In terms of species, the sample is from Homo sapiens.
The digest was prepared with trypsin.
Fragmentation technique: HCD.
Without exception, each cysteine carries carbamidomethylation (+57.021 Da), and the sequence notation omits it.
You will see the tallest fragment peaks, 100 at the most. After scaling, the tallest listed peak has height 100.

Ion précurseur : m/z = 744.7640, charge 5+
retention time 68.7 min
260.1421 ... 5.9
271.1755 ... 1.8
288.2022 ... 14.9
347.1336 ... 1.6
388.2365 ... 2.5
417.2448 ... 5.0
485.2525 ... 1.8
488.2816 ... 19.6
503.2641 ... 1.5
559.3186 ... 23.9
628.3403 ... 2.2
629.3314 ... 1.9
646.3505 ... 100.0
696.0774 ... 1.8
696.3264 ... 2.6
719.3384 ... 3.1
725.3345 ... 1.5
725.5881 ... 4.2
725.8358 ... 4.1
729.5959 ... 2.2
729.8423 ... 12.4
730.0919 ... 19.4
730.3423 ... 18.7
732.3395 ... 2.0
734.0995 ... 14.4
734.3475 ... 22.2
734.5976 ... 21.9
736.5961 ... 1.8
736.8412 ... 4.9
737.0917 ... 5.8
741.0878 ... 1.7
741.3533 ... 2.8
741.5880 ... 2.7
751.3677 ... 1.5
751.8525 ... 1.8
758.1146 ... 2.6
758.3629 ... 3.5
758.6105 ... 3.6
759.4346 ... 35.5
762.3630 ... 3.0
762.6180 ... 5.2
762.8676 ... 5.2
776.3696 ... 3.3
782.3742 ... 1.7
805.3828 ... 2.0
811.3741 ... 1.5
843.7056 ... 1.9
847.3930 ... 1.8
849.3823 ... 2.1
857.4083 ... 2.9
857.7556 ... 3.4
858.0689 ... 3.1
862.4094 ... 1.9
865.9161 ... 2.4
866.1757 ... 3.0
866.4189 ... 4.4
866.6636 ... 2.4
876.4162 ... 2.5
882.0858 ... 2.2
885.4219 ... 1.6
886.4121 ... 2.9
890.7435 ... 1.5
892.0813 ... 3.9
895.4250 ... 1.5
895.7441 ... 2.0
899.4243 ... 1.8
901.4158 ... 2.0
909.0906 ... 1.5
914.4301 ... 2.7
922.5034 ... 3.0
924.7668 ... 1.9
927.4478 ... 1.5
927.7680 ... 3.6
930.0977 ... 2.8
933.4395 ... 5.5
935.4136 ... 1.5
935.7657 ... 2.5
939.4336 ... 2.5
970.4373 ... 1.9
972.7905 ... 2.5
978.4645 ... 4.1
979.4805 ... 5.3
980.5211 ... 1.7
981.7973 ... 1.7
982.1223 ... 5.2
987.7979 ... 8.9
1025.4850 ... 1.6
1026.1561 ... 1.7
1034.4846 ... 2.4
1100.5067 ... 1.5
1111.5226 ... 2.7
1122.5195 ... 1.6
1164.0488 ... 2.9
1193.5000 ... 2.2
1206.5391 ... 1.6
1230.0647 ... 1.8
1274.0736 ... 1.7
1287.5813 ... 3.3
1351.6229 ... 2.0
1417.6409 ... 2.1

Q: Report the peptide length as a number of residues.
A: Length: 32 residues.

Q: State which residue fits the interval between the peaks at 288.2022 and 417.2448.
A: Peak-to-peak difference 129.0426; matches glutamate (E), residue mass 129.0426.

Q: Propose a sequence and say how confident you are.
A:
1) KMKDTDSEEEIREAFRVFDKDGNGYISAAELR [confident]

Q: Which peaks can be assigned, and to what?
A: 260.1421 -> b2, 271.1755 -> y2-NH3, 288.2022 -> y2, 388.2365 -> b3, 417.2448 -> y3, 485.2525 -> b4-H2O, 488.2816 -> y4, 503.2641 -> b4, 559.3186 -> y5, 628.3403 -> y6-H2O, 646.3505 -> y6, 719.3384 -> b6, 741.3533 -> precursor-NH3^5, 759.4346 -> y7, 776.3696 -> b19+++, 857.4083 -> b21+++, 876.4162 -> b22+++, 914.4301 -> b23+++, 922.5034 -> y8, 933.4395 -> b24+++, 935.4136 -> b8, 987.7979 -> b25+++, 1025.4850 -> b26+++, 1111.5226 -> y29+++, 1164.0488 -> b19++, 1193.5000 -> b10

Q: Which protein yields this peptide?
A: Calmodulin-1 (CALM1, P0DP23), residues 76 to 107 (shared; other genes: 2).

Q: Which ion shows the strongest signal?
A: Ion y6 is the peak at m/z 646.3505: the last 6 residues (SAAELR), charge 1+.